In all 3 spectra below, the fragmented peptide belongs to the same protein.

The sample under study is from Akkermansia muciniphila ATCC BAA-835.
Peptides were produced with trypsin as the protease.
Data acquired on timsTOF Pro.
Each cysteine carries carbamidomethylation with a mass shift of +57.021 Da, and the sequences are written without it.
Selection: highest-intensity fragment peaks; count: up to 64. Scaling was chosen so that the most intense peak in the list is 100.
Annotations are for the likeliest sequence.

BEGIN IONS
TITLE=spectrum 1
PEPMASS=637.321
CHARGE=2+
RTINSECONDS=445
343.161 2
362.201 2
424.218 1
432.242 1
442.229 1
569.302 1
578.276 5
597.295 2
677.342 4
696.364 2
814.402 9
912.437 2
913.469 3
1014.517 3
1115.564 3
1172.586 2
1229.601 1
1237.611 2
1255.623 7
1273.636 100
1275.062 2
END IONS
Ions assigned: {"parent": 1273.636, "y8": 814.402, "y6": 578.276, "y7": 677.342, "y10": 1014.517, "y9": 913.469, "y11": 1115.564, "y12": 1172.586, "b6": 597.295, "b7": 696.364, "y4": 362.201, "b4-H2O": 343.161, "b9": 912.437, "b5-H2O": 442.229, "a6": 569.302}
Proposed sequence: TGTTVHVTDSAGK (prob. 0.99)

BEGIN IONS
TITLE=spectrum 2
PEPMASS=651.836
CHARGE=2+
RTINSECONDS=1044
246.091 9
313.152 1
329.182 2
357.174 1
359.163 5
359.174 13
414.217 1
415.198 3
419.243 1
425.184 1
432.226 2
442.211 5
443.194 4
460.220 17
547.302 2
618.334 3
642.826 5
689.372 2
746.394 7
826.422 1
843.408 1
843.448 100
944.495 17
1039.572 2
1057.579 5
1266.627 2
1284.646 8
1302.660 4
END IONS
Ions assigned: {"y8": 843.448, "y9": 944.495, "b4": 460.220, "b3": 359.174, "b2": 246.091, "y7": 746.394, "y10": 1057.579, "b4-H2O": 442.211, "parent-H2O++": 642.826, "b4-NH3": 443.194, "parent": 1302.660, "y5": 618.334, "NLT internal": 329.182, "a4": 432.226, "y6": 689.372, "y10-H2O": 1039.572, "y4": 547.302, "y8-NH3": 826.422, "y3": 419.243}
Proposed sequence: MNLTPGAAQMLR (prob. 0.99)

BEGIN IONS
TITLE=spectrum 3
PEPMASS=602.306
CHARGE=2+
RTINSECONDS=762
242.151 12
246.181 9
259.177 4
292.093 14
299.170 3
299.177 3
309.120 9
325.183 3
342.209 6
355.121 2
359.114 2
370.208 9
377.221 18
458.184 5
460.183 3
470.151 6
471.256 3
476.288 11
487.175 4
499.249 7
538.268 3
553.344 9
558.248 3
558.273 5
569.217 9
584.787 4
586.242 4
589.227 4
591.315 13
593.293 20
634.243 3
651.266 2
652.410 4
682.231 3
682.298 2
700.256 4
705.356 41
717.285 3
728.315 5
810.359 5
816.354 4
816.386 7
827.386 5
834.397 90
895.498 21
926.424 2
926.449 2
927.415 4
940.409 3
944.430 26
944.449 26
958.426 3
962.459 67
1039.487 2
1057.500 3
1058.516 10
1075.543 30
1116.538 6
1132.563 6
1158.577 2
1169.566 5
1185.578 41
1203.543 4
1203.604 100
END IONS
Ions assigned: {"parent": 1203.604, "y7": 834.397, "y8": 962.459, "y6": 705.356, "y9": 1075.543, "y8-H2O": 944.449, "parent-H2O++": 593.293, "y3": 377.221, "y5": 591.315, "b3": 242.151, "y4": 476.288, "y9-NH3": 1058.516, "b4": 370.208, "y2": 246.181, "b5": 499.249, "y7-H2O": 816.386, "y10": 1132.563, "a4": 342.209, "b8": 827.386, "b7": 728.315, "y10-NH3++": 558.273, "ENDV internal": 458.184, "b8-NH3": 810.359, "QEND internal": 487.175, "b9": 958.426, "GLQ internal": 299.170, "b10": 1057.500, "b9-H2O": 940.409, "y9++": 538.268, "NDVM internal": 460.183, "a5": 471.256, "b10-H2O": 1039.487}
Proposed sequence: AGLQENDVMVK (prob. 0.99)

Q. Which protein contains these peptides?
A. PDZ/DHR/GLGF domain protein (Amuc_1844, B2UN50).

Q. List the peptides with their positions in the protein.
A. AGLQENDVMVK (93-103), MNLTPGAAQMLR (220-231), TGTTVHVTDSAGK (274-286).

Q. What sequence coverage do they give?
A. Coverage: 36 of 319 residues, 11%.